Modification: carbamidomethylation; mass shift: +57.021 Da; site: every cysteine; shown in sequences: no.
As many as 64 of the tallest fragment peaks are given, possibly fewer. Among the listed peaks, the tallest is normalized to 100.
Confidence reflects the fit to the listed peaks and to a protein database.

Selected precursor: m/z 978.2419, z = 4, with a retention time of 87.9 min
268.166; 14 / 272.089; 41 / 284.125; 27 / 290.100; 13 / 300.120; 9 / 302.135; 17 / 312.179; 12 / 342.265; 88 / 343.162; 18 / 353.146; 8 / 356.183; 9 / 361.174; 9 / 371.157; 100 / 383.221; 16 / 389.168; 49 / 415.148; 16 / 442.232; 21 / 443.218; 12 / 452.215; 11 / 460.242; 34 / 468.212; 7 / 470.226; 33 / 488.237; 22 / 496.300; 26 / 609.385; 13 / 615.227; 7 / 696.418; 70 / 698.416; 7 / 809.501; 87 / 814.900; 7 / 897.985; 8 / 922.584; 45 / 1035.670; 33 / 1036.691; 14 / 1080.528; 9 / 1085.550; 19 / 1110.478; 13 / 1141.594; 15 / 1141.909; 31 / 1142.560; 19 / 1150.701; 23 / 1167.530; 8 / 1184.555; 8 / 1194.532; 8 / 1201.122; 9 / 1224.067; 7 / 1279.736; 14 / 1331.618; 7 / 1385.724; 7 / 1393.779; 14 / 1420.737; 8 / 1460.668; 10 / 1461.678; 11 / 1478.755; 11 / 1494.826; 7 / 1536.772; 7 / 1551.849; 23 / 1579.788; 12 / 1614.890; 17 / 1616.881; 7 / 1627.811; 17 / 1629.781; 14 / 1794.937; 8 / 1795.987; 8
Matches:
#1 VSDSVPAPSDDAEQLRTAFEGWGTNEDLIISILAHR	strong, 90%
PTMs: none; Formula: C170H265N47O59; Explained intensity: 68%; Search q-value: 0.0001; Neutral mass: 3908.938 Da; Order taken from the database: V1-D3, P6-A7, P8-D11, A12-E20, G21-W22, H35-R36
Fragment matches:
- 312.179: y2+
- 383.221: y3+
- 496.300: y4+
- 609.385: y5+
- 696.418: y6+
- 809.501: y7+
- 922.584: y8+
- 1035.670: y9+
- 1150.701: y10+
- 1279.736: y11+
- 1393.779: y12+
- 1494.826: y13+
- 1551.849: y14+
- 1794.937: y16+
- 897.985: y16++
- 1420.737: y25++
- 1627.811: y29++
- 1085.550: y29+++
- 302.135: b3+
- 389.168: b4+
- 488.237: b5+
- 284.125: b3-H2O+
- 371.157: b4-H2O+
- 470.226: b5-H2O+
- 361.174: a4+
- 460.242: a5+
- 268.166: int(VPA)
- 272.089: int(SDS-H2O)
- 290.100: int(SDS)
- 300.120: int(PSD)
- 415.148: int(PSDD)
- 442.232: int(AEQL)
- 468.212: int(PAPSD)
- 615.227: int(PSDDAE)

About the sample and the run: Sample conditions: organism: Arabidopsis thaliana; strain: Columbia; material: submerged culture medium; genotype: wild type; medium: B5 liquid medium with 1% sucrose; extract: Lys-C/trypsin digest. For digestion, trypsin was used. Run on Q Exactive, fragmented with HCD.